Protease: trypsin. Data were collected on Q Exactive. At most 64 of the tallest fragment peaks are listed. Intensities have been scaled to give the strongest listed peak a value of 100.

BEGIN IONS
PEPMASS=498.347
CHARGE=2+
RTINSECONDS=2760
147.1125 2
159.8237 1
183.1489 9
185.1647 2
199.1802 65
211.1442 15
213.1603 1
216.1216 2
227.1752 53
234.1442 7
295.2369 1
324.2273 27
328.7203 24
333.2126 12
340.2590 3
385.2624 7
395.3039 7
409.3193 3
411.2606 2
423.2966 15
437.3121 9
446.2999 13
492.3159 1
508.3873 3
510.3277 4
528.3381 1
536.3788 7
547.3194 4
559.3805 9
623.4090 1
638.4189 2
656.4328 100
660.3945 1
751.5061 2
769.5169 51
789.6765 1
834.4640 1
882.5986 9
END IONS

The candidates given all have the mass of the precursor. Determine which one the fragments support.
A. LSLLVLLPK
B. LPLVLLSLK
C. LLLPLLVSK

Answer: C (LLLPLLVSK).

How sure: 0.99
Matched peaks:
  147.11 y1
  183.15 int. LP-CO
  185.16 int. LV-CO
  199.18 a2
  211.14 int. LP
  213.16 int. LV
  227.18 b2
  234.14 y2
  324.23 int. LLP
  328.72 y6^2
  333.21 y3
  340.26 b3
  385.26 y7^2
  409.32 a4
  423.30 int. PLLV
  437.31 b4
  446.30 y4
  510.33 int. PLLVS
  559.38 y5
  638.42 y6-H2O
  656.43 y6
  751.51 y7-H2O
  769.52 y7
  882.60 y8